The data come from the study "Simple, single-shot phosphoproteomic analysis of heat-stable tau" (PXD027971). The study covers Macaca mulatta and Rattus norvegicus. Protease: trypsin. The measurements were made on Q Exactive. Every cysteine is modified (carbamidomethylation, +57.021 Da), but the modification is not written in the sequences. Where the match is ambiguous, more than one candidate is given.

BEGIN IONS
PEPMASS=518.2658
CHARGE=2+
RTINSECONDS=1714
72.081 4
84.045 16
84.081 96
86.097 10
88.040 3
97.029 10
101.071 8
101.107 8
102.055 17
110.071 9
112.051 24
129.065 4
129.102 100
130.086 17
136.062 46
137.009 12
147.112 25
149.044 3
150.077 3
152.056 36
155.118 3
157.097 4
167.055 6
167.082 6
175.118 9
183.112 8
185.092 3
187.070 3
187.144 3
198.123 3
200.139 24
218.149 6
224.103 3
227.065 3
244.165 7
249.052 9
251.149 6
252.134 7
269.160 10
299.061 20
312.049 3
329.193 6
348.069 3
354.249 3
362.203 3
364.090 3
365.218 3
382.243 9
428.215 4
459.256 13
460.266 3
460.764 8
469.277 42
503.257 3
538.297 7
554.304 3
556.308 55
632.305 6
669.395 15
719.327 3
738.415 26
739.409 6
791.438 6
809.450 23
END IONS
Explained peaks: 129.102 y(1)-H2O | 84.081 K-NH3 immonium | 556.308 y(6) | 469.277 p-H3PO4^2 | 738.415 y(8)-H3PO4 | 147.112 y(1) | 200.139 b(2) | 809.450 y(9)-H3PO4 | 130.086 y(1)-NH3 | 669.395 y(7) | 459.256 y(5) | 269.160 b(3)-H3PO4 | 86.097 L/I immonium | 382.243 b(4)-H3PO4 | 183.112 b(2)-NH3 | 101.107 a(1) | 538.297 y(6)-H2O | 252.134 PPG internal | 218.149 y(2) | 791.438 b(9)-H3PO4 | 365.218 LPPG internal | 362.203 y(4)
Best match: KAS[Phospho]LPPGSAK
Posterior probability: 0.99
Elemental formula: C42H75N12O16P
Monoisotopic mass: 1034.5162 Da
Intensity explained: 60%
Cleavages seen: 7 of 9
Precursor neutral mass: 1034.517 Da
Order taken from the database: K1-A2, G7-S8